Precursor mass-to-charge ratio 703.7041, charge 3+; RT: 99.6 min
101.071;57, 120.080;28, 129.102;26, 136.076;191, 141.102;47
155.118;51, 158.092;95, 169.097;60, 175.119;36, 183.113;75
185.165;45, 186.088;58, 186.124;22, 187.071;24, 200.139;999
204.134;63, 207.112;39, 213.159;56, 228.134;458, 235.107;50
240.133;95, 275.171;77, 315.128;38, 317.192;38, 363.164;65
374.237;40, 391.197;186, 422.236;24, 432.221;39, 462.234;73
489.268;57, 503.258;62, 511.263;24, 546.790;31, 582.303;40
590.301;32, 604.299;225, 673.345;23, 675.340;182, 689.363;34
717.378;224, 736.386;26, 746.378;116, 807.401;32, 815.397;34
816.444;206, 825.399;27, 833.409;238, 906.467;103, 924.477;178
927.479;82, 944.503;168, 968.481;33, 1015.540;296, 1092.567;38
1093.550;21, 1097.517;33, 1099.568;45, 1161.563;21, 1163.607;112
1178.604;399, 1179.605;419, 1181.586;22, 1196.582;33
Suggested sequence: N(deam)GILHTSTVPAAISAATADAAR
Certainty: fairly confident
Alternatives: none
Modified residues: deamidation on N1 | Monoisotopic mass: 2108.0862 Da | Bonds covered: 13 of 21 | Measured neutral mass: 2108.090 Da | Stretches of unproven order: N1-T8
Annotation: 158.092 y1-NH3, 175.119 y1, 240.133 internal PAA, 317.192 y3, 432.221 y4, 503.258 y5, 511.263 b10++, 546.790 b11++, 582.303 b12++, 604.299 y6, 675.340 y7, 746.378 y8, 807.401 b8-H2O, 815.397 y9-H2O, 825.399 b8, 833.409 y9, 906.467 b9-H2O, 924.477 b9, 1092.567 b11, 1163.607 b12

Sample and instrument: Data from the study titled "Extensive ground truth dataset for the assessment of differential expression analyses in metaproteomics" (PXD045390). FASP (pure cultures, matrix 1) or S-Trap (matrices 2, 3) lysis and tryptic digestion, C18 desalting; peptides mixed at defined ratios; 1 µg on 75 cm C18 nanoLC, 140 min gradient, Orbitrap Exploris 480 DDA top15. Digest: trypsin. Fragmentation was carried out by HCD, with Orbitrap Exploris 480 as the instrument.